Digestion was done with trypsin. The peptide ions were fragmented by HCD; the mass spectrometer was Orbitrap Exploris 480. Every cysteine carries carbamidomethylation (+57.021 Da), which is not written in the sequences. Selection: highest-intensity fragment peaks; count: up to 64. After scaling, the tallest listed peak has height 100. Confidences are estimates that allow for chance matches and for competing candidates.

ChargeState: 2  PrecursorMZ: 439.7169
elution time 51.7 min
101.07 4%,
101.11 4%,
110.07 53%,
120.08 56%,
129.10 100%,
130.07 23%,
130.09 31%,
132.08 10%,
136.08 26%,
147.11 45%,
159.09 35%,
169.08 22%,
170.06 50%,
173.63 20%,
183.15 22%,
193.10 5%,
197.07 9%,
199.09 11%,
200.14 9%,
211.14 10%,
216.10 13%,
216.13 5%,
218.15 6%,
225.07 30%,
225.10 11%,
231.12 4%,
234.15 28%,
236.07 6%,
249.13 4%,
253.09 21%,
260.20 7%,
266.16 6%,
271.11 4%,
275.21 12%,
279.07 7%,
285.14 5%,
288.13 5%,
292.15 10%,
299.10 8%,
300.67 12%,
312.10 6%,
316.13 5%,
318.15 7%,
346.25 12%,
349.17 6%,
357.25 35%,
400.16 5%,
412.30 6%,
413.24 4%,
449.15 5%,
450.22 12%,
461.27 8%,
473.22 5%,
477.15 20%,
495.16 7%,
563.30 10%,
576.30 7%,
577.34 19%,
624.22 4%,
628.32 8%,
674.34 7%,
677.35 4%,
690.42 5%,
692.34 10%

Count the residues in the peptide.
It has 7 residues.

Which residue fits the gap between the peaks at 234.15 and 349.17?
A difference of 115.02 is observed; it matches aspartate (D), residue mass 115.03.

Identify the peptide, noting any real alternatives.
WEITDSK
Confidence in the match: 0.99

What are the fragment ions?
129.10 (y1-H2O+) | 147.11 (y1+) | 159.09 (imm. W) | 130.09 (y1-NH3+) | 234.15 (y2+) | 450.22 (y4+) | 563.30 (y5+) | 692.34 (y6+) | 674.34 (y6-H2O+) | 349.17 (y3+) | 216.13 (y2-H2O+) | 316.13 (b2+) | 288.13 (a2+) | 101.11 (imm. K)
Looks chimeric with: KHSQFIGYPIK [z=3] - 260.20 (y2+) | 266.16 (b2+) | 357.25 (y3+) | 577.34 (y5+) | 628.32 (b5+) | 690.42 (y6+)